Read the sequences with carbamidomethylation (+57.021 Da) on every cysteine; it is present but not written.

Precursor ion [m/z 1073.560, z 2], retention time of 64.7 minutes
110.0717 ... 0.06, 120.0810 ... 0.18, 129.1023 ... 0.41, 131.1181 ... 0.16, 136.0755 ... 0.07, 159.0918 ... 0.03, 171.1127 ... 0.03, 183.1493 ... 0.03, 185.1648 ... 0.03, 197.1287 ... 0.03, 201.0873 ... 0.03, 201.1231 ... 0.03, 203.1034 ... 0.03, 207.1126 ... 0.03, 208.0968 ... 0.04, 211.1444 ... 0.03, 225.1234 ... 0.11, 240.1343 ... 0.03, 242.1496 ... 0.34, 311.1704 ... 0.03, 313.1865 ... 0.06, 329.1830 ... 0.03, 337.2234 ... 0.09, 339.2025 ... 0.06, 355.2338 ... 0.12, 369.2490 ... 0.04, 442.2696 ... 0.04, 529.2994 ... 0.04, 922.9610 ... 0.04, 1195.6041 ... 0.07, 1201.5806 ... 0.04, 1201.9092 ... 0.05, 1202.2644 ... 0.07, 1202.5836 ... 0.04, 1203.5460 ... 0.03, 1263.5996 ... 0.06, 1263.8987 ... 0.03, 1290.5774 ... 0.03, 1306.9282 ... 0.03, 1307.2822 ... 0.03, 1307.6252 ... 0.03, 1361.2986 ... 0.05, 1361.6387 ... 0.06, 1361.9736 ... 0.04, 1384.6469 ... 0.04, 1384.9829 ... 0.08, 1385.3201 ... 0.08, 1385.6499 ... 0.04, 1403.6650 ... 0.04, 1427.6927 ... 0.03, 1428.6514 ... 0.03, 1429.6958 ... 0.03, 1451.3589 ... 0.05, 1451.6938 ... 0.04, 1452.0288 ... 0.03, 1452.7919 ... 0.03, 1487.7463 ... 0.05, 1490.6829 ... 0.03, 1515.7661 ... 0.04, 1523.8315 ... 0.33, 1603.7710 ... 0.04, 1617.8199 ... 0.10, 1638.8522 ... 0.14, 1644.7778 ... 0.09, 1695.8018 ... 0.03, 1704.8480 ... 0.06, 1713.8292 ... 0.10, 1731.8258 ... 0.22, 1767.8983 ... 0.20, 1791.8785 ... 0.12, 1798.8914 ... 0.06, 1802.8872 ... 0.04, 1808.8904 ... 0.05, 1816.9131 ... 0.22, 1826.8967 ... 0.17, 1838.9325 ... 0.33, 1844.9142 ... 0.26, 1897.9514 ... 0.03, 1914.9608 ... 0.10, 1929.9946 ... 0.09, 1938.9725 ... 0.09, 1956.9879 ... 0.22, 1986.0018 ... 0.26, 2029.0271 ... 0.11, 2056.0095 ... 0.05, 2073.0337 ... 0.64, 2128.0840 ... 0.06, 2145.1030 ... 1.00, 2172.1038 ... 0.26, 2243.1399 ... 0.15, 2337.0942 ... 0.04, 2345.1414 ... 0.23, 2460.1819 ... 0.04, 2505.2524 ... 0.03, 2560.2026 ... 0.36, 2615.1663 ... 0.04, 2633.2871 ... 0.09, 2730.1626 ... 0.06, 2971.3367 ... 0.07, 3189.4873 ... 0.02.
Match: [+42.0106]-AKISSPTETERCIESLIAV [high, 99%]
Chemical formula: C91H156N24O33S
Monoisotopic mass: 2145.0987 Da
Explained intensity: 24%
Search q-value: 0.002
Organism: Homo sapiens
Residues whose order the peaks leave open: A1-K2, P6-I13, I17-A18
What each peak is:
242.1496  b2
1844.9142  b16
1731.8258  b15
1816.9131  a16
1826.8967  b16-H2O
1791.8785  y16
355.2338  b3
2029.0271  b18
225.1234  b2-NH3
1713.8292  b15-H2O
1617.8199  y14
337.2234  b3-H2O
1644.7778  b14
1704.8480  y15
1487.7463  a13
1385.6499  b12-NH3
442.2696  b4
1384.6469  b12-H2O
1515.7661  b13
922.9610  b16++
529.2994  b5
171.1127  y2-H2O

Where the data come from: The sample comes from Homo sapiens. Experimental condition: material: jejunum biopsy tissue; extract: peptides, guanidine HCl homogenate, acetonitrile precipitation, HLB solid phase extraction, reduced and alkylated. Take into account that no protease digestion was applied to these peptides. Note that the instrument was Q Exactive.